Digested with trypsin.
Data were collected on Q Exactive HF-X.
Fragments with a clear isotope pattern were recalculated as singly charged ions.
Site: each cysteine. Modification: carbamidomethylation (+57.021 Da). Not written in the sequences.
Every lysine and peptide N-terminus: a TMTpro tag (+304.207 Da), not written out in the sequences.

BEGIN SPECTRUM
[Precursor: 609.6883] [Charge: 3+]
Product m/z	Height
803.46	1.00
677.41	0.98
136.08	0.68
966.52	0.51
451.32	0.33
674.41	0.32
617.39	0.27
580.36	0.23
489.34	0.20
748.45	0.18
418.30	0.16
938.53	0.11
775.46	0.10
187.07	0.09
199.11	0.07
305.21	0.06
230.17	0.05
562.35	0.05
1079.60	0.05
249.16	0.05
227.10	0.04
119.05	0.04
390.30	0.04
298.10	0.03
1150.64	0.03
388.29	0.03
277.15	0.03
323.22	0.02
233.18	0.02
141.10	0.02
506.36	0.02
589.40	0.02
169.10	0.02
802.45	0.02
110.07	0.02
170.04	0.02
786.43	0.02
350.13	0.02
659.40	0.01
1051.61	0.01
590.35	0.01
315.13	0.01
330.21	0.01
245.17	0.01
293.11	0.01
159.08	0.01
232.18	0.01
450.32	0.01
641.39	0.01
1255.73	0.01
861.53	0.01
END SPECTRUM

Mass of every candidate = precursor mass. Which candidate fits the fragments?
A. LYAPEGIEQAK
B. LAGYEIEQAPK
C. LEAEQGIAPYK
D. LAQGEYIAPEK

D, namely LAQGEYIAPEK.

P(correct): 99%
Fragment annotation:
  136.08 immonium Y
  141.10 internal AP-CO
  159.08 internal GE-CO
  169.10 internal AP
  187.07 internal GE
  199.11 internal PE-CO
  227.10 internal PE
  249.16 internal YI-CO
  277.15 internal YI
  293.11 internal EY
  305.21 intact tag
  315.13 internal QGE
  330.21 y(3)-H2O²⁺
  350.13 internal GEY
  390.30 a(1)
  418.30 b(1)
  451.32 y(1)
  489.34 b(2)
  562.35 y(2)-H2O
  580.36 y(2)
  589.40 a(3)
  617.39 b(3)
  659.40 y(3)-H2O
  674.41 b(4)
  677.41 y(3)
  748.45 y(4)
  775.46 a(5)
  786.43 b(5)-NH3
  803.46 b(5)
  861.53 y(5)
  938.53 a(6)
  966.52 b(6)
  1051.61 a(7)
  1079.60 b(7)
  1150.64 b(8)